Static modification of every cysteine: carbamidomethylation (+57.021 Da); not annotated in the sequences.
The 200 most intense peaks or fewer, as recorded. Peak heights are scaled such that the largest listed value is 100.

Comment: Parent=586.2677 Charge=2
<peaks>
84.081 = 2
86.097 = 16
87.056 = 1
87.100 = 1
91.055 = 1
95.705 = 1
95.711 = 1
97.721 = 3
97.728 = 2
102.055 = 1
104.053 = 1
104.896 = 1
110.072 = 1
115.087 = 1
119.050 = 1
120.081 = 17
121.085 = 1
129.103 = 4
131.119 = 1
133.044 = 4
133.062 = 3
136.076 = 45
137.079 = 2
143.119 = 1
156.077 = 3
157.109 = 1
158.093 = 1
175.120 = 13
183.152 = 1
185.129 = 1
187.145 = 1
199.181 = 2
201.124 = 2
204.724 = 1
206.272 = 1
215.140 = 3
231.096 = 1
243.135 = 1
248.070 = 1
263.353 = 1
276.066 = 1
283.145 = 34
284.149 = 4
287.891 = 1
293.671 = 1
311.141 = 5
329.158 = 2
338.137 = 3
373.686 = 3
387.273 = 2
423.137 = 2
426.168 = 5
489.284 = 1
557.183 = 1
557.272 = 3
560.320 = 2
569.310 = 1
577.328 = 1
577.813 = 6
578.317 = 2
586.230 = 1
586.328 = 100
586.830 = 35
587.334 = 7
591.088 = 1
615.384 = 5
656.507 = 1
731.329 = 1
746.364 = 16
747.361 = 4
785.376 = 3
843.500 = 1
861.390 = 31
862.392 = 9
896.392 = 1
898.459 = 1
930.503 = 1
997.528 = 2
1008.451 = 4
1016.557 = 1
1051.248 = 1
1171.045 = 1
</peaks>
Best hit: YFDCPSNLR [firm]
Modified residues: only the fixed ones | Theoretical neutral mass: 1170.5128 Da | Precursor mass error: +6.9 ppm | Share of listed intensity explained: 50% | Protein: Chitin-binding type-2 domain-containing protein (NEMVEDRAFT_v1g180912, A7RQV4) | Location: 481-489 | Species: Nematostella vectensis | Observed mass: 1170.521 Da | Order not shown by the fragments: S6-L8
Interpreted peaks: 175.120 -> y1 | 489.284 -> y4 | 293.671 -> y5++ | 746.364 -> y6 | 373.686 -> y6++ | 861.390 -> y7 | 1008.451 -> y8 | 311.141 -> b2 | 426.168 -> b3 | 157.109 -> y1-H2O | 158.093 -> y1-NH3 | 569.310 -> y5-NH3 | 283.145 -> a2 | 248.070 -> DC-CO internal | 276.066 -> DC internal | 423.137 -> FDC internal | 86.097 -> imm(L/I) | 87.056 -> imm(N) | 120.081 -> imm(F) | 133.044 -> imm(C(cam)) | 136.076 -> imm(Y) | 87.100 -> imm(L/I) iso1 | 121.085 -> imm(F) iso1 | 137.079 -> imm(Y) iso1 | 284.149 -> a2 iso1 | 747.361 -> y6 iso1 | 862.392 -> y7 iso1

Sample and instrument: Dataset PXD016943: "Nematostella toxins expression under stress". The sample is from Nematostella vectensis. Sample details: material: whole polyps (3 females pooled); strain: North Carolina population; treatment: control (20 °C, normal conditions). Cleaved with trypsin. Spectra were acquired by HCD fragmentation; the instrument was Q Exactive.